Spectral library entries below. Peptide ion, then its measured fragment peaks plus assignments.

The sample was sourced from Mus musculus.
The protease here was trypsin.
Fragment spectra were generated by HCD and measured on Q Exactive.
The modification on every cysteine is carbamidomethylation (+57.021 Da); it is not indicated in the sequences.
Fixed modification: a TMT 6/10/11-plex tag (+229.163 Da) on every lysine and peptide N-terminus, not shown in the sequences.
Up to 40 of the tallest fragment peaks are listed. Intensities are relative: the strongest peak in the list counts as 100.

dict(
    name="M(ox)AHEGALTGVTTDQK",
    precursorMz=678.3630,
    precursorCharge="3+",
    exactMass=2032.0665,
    peakList=[
    (110.071, 19, "imm H"),
    (158.117, 37),
    (216.123, 29),
    (230.170, 97, "cleaved tag"),
    (273.180, 23),
    (279.157, 28),
    (293.154, 20, "b3^2"),
    (354.187, 74),
    (357.675, 29, "b4^2"),
    (376.275, 100, "y1"),
    (379.271, 16),
    (384.244, 15, "b2-CH4SO"),
    (386.186, 99, "b5^2"),
    (389.705, 45),
    (407.707, 24),
    (421.705, 96, "b6^2"),
    (429.795, 19),
    (432.783, 16),
    (443.792, 40),
    (475.344, 29),
    (480.318, 18),
    (487.306, 22, "y2-NH3"),
    (487.765, 17),
    (494.315, 35),
    (504.334, 65, "y2"),
    (516.279, 16),
    (521.300, 15, "b3-CH4SO"),
    (525.283, 24),
    (583.376, 47),
    (585.302, 14, "b3"),
    (586.855, 33),
    (604.387, 21),
    (614.866, 14),
    (615.368, 16),
    (619.361, 20, "y3"),
    (673.055, 14),
    (720.409, 16, "y4"),
    (733.429, 15),
    (778.404, 14, "b6-CH4SO"),
    (821.457, 24, "y5")
]
)
Conf.: 99%

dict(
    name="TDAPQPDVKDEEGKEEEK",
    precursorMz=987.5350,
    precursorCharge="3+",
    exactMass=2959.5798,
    peakList=[
    (156.123, 6),
    (158.130, 4),
    (158.136, 7),
    (175.156, 6),
    (176.160, 9),
    (188.160, 9),
    (230.170, 60, "cleaved tag"),
    (303.223, 6, "a1"),
    (331.218, 14, "b1"),
    (374.260, 3),
    (376.275, 20, "y1"),
    (446.245, 100, "b2"),
    (489.287, 3, "a3"),
    (505.318, 10, "y2"),
    (517.283, 28, "b3"),
    (572.359, 3, "int DVK"),
    (589.346, 10, "y6^2"),
    (614.335, 3, "b4"),
    (634.362, 7, "y3"),
    (669.712, 6),
    (718.389, 9, "y8^2"),
    (742.394, 18, "b5"),
    (763.414, 14),
    (828.937, 3),
    (935.159, 6),
    (935.821, 6),
    (954.469, 18, "b7"),
    (981.864, 7, "precursor-NH3^3"),
    (1004.065, 21, "y11^2"),
    (1053.541, 3, "b8"),
    (1080.583, 6),
    (1110.104, 12, "y13^2"),
    (1177.684, 6, "y6"),
    (1180.120, 6),
    (1222.664, 12, "y15^2"),
    (1258.180, 7, "y16^2"),
    (1258.686, 14, "y16^2 13C"),
    (1393.724, 7),
    (1401.732, 8),
    (1435.764, 7, "y8")
]
)
Conf.: 99%

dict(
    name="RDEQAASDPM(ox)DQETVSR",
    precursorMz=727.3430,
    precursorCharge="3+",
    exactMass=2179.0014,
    peakList=[
    (116.071, 13),
    (142.086, 11),
    (146.081, 7),
    (158.118, 100),
    (160.097, 8),
    (163.060, 9),
    (175.119, 15, "y1"),
    (184.133, 13),
    (186.076, 39),
    (188.128, 40),
    (200.128, 11),
    (202.144, 10),
    (215.161, 8),
    (244.154, 8),
    (251.153, 12, "b2^2"),
    (301.677, 10),
    (315.674, 19, "b3^2"),
    (329.171, 16),
    (347.217, 9),
    (355.070, 9),
    (359.028, 37),
    (373.198, 11),
    (375.248, 11),
    (377.191, 11),
    (379.703, 11, "b4^2"),
    (401.224, 20),
    (415.221, 12, "b5^2"),
    (436.742, 7),
    (437.245, 8),
    (450.741, 12, "b6^2"),
    (462.269, 12, "y4"),
    (494.257, 9, "b7^2"),
    (515.778, 9),
    (551.770, 74, "b8^2"),
    (630.340, 8, "b3"),
    (719.366, 17, "y6"),
    (834.394, 13, "y7"),
    (917.434, 10, "y8-CH4SO"),
    (1014.485, 30, "y9-CH4SO"),
    (1102.538, 12, "b8")
]
)
Conf.: 99%